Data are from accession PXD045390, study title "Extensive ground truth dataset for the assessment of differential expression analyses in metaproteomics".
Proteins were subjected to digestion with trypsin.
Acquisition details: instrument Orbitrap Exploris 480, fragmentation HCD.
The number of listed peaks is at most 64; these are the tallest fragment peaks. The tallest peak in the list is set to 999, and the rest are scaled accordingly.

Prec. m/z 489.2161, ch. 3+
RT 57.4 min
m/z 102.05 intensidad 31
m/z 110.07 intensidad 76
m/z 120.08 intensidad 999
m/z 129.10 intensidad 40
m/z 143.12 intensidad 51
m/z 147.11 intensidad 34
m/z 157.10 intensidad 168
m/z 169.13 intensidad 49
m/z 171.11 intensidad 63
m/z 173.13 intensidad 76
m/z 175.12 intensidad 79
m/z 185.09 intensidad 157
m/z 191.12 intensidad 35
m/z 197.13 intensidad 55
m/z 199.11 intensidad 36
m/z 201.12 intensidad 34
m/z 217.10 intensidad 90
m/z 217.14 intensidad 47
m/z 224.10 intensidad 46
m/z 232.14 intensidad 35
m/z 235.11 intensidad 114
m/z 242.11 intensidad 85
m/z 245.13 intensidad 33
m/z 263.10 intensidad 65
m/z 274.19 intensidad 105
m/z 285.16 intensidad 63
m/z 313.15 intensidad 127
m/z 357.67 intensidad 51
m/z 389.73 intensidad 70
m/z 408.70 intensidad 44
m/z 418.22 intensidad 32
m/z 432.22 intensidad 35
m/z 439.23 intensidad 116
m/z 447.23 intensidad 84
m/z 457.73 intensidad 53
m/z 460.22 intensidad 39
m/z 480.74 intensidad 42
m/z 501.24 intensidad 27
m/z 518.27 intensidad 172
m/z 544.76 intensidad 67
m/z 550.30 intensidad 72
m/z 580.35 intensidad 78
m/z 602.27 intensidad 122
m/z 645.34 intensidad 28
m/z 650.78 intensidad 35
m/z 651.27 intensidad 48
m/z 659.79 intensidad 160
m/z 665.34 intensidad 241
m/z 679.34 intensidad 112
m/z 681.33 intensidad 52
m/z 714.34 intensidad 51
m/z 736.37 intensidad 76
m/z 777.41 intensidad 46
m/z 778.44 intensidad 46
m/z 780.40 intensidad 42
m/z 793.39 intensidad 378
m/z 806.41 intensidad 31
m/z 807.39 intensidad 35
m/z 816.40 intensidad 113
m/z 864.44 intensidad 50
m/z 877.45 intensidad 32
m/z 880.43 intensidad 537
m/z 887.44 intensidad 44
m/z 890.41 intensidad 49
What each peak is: {"y1 +R": 175.12, "y2 +V": 274.19, "y4 +FE": 550.30, "y5 +E": 679.34, "y6 +H": 816.40, "y6^2+": 408.70, "y7 +A": 887.44, "y8^2+ +N": 501.24, "y9^2+ +S": 544.76, "y10^2+ +D": 602.27, "y11^2+ +D": 659.79, "b2 +FD": 263.10, "y11-H2O^2+": 650.78, "y11-NH3^2+": 651.27, "a2": 235.11, "imm E": 102.05, "imm H": 110.07, "imm F": 120.08}
Top hit: FDDSNAHEFEVR
Estimated probability: 0.99
Modifications: none
Formula: C63H88N18O23
Precursor mass error: -0.3 ppm
Intensity explained: 38%
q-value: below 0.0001
Neutral mass: 1464.626 Da
Residues whose order the peaks leave open: F9-E10